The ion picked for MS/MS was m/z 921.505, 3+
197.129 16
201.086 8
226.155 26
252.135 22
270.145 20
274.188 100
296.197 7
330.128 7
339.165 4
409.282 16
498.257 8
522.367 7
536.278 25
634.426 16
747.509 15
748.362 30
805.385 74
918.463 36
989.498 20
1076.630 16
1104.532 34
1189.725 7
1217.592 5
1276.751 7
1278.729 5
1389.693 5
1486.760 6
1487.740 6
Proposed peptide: PKPVVLIAEELSPATIDALGPDFDVR
ID confidence: almost certain
PTMs: none; Elemental formula: C126H204N30O39; Neutral mass: 2761.493 Da
Fragment ions: 197.129 -> internal PV; 201.086 -> internal AE; 226.155 -> b2; 252.135 -> internal PAT-H2O; 270.145 -> internal PAT; 274.188 -> y2; 296.197 -> internal PVV; 330.128 -> internal AEE; 409.282 -> internal PVVL; 498.257 -> internal PATID; 522.367 -> internal PVVLI; 536.278 -> y4; 634.426 -> b6; 747.509 -> b7; 748.362 -> y6; 805.385 -> y7; 918.463 -> y8; 989.498 -> y9; 1076.630 -> b10; 1104.532 -> y10; 1189.725 -> b11; 1217.592 -> y11; 1276.751 -> b12; 1389.693 -> y13; 1486.760 -> y14

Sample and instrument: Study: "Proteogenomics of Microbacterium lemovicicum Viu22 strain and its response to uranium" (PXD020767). Sample species: Microbacterium sp. LEw-1055. Recorded for this sample: strain: Viu22. Enzymatic digestion was performed using trypsin. Note that the instrument was Q Exactive HF.